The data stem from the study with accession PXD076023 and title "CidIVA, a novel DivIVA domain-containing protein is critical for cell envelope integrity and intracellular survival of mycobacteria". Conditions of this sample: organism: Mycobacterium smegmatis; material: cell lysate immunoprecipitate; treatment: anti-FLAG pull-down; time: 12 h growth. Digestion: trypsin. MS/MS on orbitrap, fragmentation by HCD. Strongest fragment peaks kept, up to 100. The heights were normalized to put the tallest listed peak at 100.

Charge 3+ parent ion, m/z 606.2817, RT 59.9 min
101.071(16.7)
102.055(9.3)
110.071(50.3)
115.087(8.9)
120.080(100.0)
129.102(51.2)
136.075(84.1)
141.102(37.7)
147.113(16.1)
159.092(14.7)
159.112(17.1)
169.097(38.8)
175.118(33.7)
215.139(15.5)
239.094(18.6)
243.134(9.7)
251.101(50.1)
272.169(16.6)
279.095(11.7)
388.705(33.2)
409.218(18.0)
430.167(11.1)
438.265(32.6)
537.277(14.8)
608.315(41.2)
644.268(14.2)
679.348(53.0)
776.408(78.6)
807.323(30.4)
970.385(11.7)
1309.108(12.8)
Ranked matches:
1) DYVEHYYAPAAQSFR | confident
PTMs: none; Elemental formula: C84H113N21O25; Precursor error: +0.9 ppm; Matched intensity: 78%; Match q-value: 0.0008; Measured neutral mass: 1815.823 Da; Order taken from the database: D1-Y2, V3-H5, S13-F14
Ions assigned:
mz,ion
175.118,y1
409.218,y3
537.277,y4
608.315,y5
679.348,y6
776.408,y7
388.705,y7++
279.095,b2
644.268,b5
807.323,b6
970.385,b7
251.101,a2
141.102,internal-AP-CO
169.097,internal-AP
430.167,internal-EHY
101.071,Imm-Q
102.055,Imm-E
110.071,Imm-H
120.080,Imm-F
136.075,Imm-Y